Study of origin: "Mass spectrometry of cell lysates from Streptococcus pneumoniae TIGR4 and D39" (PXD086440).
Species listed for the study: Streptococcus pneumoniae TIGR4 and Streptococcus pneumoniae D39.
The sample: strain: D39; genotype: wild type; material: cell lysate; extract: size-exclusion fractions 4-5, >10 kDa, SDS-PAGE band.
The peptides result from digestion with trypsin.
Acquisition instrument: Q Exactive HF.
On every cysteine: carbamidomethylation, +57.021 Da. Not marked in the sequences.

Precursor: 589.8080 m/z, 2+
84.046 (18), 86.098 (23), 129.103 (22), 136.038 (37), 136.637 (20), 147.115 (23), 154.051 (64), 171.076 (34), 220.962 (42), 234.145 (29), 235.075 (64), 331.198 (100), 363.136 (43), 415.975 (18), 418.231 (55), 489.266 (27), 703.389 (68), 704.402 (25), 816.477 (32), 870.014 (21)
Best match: SM(ox)QITLASPSK
Estimated probability: 0.99
Elemental formula: C49H87N13O18S
Theoretical neutral mass: 1177.6013 Da
Bond coverage: 8 of 10
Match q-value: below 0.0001
Source protein: DNA-directed RNA polymerase subunit beta' (rpoC, Q04IK7)
Location: 9-19
Residues the ladder does not order: S1-M2, T5-L6
Fragment annotation: y1 = 147.115; y2 = 234.145; y3 = 331.198; y4 = 418.231; y5 = 489.266; y7 = 703.389; y8 = 816.477; b2 = 235.075; b3 = 363.136; y1-H2O = 129.103; b2-CH4SO = 171.076; Imm-Q-NH3 = 84.046; Imm-L/I = 86.098